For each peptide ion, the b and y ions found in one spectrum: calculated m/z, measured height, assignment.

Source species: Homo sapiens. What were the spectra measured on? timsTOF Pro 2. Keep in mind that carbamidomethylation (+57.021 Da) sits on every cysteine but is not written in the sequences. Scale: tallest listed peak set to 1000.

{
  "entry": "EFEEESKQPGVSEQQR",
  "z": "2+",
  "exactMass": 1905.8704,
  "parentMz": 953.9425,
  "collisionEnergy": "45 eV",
  "mz": [560.2787, 647.3107, 664.2460, 879.3730, 900.4534, 1028.5120, 1260.5742, 1372.6815],
  "h": [537, 1000, 463, 484, 842, 547, 505, 779],
  "annotation": ["y4", "y5", "b5", "b7", "y8", "y9", "b11", "y12"]
}

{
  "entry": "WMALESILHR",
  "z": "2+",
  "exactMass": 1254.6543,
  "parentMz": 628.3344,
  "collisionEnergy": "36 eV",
  "mz": [312.1779, 318.1271, 389.1642, 425.2619, 538.3460, 625.3780, 718.3229, 754.4206, 831.4069, 867.5047, 938.5418, 1069.5823],
  "h": [500, 321, 211, 316, 379, 326, 305, 416, 153, 516, 1000, 389],
  "annotation": ["y2", "b2", "b3", "y3", "y4", "y5", "b6", "y6", "b7", "y7", "y8", "y9"]
}

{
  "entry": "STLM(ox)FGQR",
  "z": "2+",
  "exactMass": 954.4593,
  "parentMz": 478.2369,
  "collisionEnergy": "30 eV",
  "mz": [189.0870, 302.1711, 303.1775, 360.1990, 449.2065, 507.2674, 654.3028, 767.3869, 868.4346],
  "h": [416, 577, 336, 380, 365, 1000, 621, 628, 643],
  "annotation": ["b2", "b3", "y2", "y3", "b4", "y4", "y5", "y6", "y7"]
}

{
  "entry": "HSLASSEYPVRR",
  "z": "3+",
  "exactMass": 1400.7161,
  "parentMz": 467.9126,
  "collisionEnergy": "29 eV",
  "mz": [225.0982, 264.1743, 338.1823, 345.7059, 409.2194, 410.2272, 453.7432, 496.2514, 497.2592, 527.3412, 532.7778, 583.2834, 589.3198, 632.8359, 690.4045, 712.3260, 819.4471, 906.4792, 993.5112, 1064.5483],
  "h": [249, 450, 185, 430, 197, 418, 209, 261, 385, 345, 257, 253, 667, 1000, 173, 209, 245, 185, 104, 482],
  "annotation": ["b2", "y4(2+)", "b3", "y5(2+)", "b4", "y6(2+)", "y7(2+)", "b5", "y8(2+)", "y4", "y9(2+)", "b6", "y10(2+)", "y11(2+)", "y5", "b7", "y6", "y7", "y8", "y9"]
}

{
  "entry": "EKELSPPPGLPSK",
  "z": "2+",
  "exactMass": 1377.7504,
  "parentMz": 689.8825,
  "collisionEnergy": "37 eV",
  "mz": [258.1448, 331.1976, 387.1874, 444.2816, 500.2715, 501.3031, 587.3035, 598.3559, 684.3563, 695.4086, 792.4614, 879.4935, 935.4833, 992.5775, 1048.5674, 1121.6201],
  "h": [247, 579, 871, 337, 1000, 376, 461, 185, 646, 607, 663, 483, 343, 517, 326, 191],
  "annotation": ["b2", "y3", "b3", "y4", "b4", "y5", "b5", "y6", "b6", "y7", "y8", "y9", "b9", "y10", "b10", "y11"]
}